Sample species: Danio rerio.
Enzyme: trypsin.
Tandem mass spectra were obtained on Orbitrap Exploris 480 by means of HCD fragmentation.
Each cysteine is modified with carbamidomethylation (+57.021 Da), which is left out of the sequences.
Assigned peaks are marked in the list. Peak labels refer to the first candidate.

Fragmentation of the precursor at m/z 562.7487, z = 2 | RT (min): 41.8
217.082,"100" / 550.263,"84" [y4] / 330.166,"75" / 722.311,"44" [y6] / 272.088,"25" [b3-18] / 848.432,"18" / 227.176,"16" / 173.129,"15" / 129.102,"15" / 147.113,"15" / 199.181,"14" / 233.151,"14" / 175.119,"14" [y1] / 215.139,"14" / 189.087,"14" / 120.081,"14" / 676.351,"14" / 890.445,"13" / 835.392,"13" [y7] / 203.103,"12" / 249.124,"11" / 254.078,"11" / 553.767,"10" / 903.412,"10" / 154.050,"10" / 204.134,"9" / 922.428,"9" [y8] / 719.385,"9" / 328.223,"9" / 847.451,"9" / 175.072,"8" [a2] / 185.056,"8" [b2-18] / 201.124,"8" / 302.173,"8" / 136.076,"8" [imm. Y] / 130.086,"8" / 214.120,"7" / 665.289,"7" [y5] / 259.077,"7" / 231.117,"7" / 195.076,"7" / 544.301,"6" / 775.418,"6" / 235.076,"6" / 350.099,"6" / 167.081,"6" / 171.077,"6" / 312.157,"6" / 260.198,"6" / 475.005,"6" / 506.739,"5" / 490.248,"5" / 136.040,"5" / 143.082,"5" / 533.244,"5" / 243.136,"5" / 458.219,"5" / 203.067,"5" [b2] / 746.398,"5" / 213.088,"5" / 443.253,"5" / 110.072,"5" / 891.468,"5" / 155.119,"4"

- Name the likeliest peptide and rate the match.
  DSSLGDPYDR
Confidence: 99%

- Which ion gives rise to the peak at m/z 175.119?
  That's y1 at m/z 175.119, in other words the last residue (R), charge 1+.

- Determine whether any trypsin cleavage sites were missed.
  No.

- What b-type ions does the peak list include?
  b2.

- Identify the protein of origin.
  Serine protease 16 (prss59, F1Q7G9), residues 306 to 315.